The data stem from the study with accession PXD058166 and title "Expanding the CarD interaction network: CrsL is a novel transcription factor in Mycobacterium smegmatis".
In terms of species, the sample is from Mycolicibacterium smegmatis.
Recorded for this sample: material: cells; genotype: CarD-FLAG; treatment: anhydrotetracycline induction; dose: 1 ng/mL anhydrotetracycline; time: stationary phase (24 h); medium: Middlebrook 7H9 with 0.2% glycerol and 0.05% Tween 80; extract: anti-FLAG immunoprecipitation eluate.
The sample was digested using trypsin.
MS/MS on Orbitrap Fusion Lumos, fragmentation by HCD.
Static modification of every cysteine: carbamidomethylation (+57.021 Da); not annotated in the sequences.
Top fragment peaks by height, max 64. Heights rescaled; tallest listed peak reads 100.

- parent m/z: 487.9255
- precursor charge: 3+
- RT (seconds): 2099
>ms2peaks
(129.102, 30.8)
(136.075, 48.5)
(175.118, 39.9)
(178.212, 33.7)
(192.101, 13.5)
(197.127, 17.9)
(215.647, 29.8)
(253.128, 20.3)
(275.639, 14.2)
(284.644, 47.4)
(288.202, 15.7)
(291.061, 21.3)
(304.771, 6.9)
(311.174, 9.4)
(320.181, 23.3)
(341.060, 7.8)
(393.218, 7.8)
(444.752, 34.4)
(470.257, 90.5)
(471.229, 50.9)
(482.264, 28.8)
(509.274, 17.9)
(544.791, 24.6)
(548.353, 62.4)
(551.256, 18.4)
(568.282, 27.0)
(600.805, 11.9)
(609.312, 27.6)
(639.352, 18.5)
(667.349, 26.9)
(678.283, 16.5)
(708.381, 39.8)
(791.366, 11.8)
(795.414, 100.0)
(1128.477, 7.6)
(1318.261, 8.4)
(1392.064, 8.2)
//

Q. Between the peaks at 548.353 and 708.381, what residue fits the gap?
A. Taking the difference yields 160.028, in agreement with cysteine (C) with carbamidomethylation, residue mass 160.031.

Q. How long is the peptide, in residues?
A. A total of 12 residues.

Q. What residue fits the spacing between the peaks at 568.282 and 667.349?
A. The gap comes to 99.067. The residue that fits is valine (V), residue mass 99.068.

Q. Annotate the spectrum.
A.
175.118	y1
197.127	internal PV
275.639	b5-18^2
284.644	b5^2
288.202	y2
471.229	b4
548.353	y4
551.256	b5-17
568.282	b5
639.352	a6
667.349	b6
708.381	y5
795.414	y6

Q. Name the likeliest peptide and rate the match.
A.
* QRGEPVSCFLLR	0.99

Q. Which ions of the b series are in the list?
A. b4, b5 and b6.

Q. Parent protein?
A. Ribonucleoside-diphosphate reductase subunit alpha 1 (nrdE1, P0CG99), residues 179 to 190.